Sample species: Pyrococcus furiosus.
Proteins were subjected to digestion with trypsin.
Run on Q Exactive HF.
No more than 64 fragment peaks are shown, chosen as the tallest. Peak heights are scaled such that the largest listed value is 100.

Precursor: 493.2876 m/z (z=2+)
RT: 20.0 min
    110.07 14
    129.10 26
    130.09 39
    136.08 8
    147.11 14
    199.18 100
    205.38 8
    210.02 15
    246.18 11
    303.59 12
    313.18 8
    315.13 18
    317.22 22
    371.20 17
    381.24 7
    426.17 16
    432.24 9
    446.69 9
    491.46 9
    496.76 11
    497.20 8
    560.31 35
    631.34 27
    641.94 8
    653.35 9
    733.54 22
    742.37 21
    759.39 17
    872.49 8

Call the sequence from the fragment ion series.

The neutral mass calculated from the precursor m/z 493.2876 and charge 2+ is 984.561 Da.

y ladder from the C-terminus, baseline water + proton = 19.018:
y1 147.11: +128.09 = K
y2 246.18: +99.07 = V
y3 317.22: +71.04 = A
y4 432.24: +115.02 = D
y 560.31: +128.07 = a mass that would fit Q, or A + G
y 631.34: +71.03 = A
y 759.39: +128.05 = Q
y 872.49: +113.10 = L/I
What is left from the last y ion to MH+: 113.08 = L/I

Putting the steps together: LLQA[128.07]DAVK. This is not a full sequence. Any L could be I.

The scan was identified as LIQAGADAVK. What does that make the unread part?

128.07 Da is GA, whose residues add up to 128.059.
Peptide mass: 984.560 Da (calculated).

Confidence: almost certain, 99%
Annotated peaks:
y1-H2O 129.10
y1-NH3 130.09
y1 147.11
a2 199.18
y2 246.18
internal AGAD 315.13
y3 317.22
y8-H2O^2+ 371.20
y4 432.24
y6 560.31
y7 631.34
y8-NH3 742.37
y8 759.39
y9 872.49